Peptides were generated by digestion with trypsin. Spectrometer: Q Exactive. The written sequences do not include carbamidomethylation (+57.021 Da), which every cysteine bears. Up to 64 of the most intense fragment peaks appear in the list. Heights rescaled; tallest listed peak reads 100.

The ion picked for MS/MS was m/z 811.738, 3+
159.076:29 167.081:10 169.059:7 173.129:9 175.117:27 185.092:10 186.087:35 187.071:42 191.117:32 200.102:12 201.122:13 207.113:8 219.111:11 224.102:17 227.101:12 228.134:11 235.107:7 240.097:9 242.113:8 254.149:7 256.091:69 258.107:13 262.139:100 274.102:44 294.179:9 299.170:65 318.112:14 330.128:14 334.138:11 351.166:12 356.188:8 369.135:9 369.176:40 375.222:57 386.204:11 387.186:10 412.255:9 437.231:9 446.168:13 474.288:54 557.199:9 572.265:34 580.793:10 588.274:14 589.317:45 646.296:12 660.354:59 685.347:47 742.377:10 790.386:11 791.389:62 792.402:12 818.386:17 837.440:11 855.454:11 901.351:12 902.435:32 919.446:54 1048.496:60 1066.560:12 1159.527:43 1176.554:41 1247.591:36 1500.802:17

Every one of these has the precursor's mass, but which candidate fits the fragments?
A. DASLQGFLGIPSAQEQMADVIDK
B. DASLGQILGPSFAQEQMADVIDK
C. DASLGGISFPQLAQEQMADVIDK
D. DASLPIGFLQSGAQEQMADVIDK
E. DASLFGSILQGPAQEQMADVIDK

Best fit: B

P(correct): 99%
Fragment matches:
* 159.076 = a2+
* 167.081 = internal-PS-H2O
* 169.059 = b2-H2O+
* 173.129 = internal-SL-CO
* 185.092 = internal-PS
* 186.087 = internal-GQ
* 187.071 = b2+
* 191.117 = internal-FA-CO
* 200.102 = internal-AQ
* 201.122 = internal-SL
* 207.113 = internal-SF-CO
* 219.111 = internal-FA
* 224.102 = internal-GPS-H2O
* 235.107 = internal-SF
* 240.097 = internal-QE-H2O
* 242.113 = internal-GPS
* 256.091 = b3-H2O+
* 258.107 = internal-QE
* 262.139 = y2+
* 274.102 = b3+
* 299.170 = internal-LGQ
* 318.112 = internal-MAD
* 369.176 = b4-H2O+
* 375.222 = y3+
* 386.204 = internal-SLGQ
* 387.186 = b4+
* 412.255 = internal-LGQI
* 446.168 = internal-QMAD
* 474.288 = y4+
* 572.265 = b6+
* 589.317 = y5+
* 660.354 = y6+
* 685.347 = b7+
* 791.389 = y7+
* 818.386 = y15++
* 837.440 = b9-H2O+
* 855.454 = b9+
* 919.446 = y8+
* 1048.496 = y9+
* 1159.527 = y10-NH3+
* 1176.554 = y10+
* 1247.591 = y11+